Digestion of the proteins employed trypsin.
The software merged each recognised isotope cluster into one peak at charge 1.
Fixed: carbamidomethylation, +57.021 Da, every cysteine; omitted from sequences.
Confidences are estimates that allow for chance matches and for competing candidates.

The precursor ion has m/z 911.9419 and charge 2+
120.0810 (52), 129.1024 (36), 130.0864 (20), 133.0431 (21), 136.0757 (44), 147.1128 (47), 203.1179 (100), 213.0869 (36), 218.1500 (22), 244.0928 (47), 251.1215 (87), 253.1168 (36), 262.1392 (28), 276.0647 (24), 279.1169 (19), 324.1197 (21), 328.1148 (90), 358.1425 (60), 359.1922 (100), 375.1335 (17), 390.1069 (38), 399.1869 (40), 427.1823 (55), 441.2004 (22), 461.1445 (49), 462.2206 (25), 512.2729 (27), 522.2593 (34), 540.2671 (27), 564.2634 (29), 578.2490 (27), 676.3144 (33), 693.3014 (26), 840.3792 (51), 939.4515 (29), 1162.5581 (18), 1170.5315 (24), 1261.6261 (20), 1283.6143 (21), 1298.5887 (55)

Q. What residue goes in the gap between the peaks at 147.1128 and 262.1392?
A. Gap 115.0264: aspartate (D), residue mass 115.0269.

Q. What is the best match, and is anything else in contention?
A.
  IPDDVIEQVEYYPDK, probability 99%

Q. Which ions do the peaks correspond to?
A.
129.1024: y1-H2O
130.0864: y1-NH3
136.0757: immonium Y
147.1128: y1
262.1392: y2
328.1148: internal PDD
359.1922: y3
427.1823: internal PDDV
441.2004: b4
512.2729: a5
522.2593: y4
540.2671: b5
1170.5315: y9
1283.6143: y10